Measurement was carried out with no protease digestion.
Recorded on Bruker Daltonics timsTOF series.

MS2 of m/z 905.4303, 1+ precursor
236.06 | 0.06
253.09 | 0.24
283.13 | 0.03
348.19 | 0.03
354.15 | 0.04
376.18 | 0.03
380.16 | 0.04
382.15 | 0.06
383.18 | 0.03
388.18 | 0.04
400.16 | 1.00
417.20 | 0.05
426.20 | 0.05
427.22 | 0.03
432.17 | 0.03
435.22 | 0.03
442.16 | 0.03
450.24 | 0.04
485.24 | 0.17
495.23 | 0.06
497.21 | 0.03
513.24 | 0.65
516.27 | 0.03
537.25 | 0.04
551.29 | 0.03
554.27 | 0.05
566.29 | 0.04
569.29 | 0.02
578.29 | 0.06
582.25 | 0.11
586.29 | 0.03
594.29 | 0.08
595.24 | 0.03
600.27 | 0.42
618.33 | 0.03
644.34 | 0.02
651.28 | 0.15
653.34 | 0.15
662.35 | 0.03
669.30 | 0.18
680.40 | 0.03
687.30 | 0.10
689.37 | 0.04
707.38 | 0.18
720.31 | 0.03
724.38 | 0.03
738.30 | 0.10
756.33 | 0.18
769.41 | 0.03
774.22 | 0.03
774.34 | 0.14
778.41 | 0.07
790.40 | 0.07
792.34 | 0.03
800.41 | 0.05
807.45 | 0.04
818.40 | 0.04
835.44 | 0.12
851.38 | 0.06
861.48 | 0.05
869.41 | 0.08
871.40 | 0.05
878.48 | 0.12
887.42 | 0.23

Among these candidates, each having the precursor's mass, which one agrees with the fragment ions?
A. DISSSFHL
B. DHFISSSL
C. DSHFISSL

B

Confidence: very strong
Peaks accounted for:
653.34  y6
790.40  y7
253.09  b2
400.16  b3
513.24  b4
600.27  b5
687.30  b6
774.34  b7
495.23  b4-18
582.25  b5-18
669.30  b6-18
756.33  b7-18
485.24  a4
887.42  prec-18
348.19  internal FIS
435.22  internal FISS